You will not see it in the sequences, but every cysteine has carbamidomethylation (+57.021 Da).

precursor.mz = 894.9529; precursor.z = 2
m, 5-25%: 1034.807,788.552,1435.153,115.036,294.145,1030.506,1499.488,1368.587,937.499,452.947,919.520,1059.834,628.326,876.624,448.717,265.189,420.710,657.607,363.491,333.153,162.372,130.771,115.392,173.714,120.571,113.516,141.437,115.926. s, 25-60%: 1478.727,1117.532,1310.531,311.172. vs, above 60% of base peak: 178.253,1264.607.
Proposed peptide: NPVTIFSLATNEMWR[Label:13C(6)15N(4)]
Chance of being right: 85%
Competing matches: none of these (15%)
PTMs: a heavy SILAC label on R15
Formula: C74[13C]6H123N17[15N]4O23S
Precursor mass error: +0.5 ppm
Explained intensity: 33%
Backbone bonds with an ion: 4 of 14
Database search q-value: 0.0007
From protein: Single-stranded DNA-binding protein, mitochondrial (SSBP1, Q04837)
Protein positions: 52-66
Species: Homo sapiens
Observed mass: 1787.891 Da
Peaks accounted for:
294.145  b3-NH3
311.172  b3
1030.506  y8
1117.532  y9
1264.607  y10
1478.727  y12

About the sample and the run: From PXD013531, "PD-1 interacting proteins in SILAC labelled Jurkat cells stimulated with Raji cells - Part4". Sample from Homo sapiens. enzyme=trypsin. Data acquired on Orbitrap Fusion Lumos. Note that fragments of known charge are reported as if singly charged.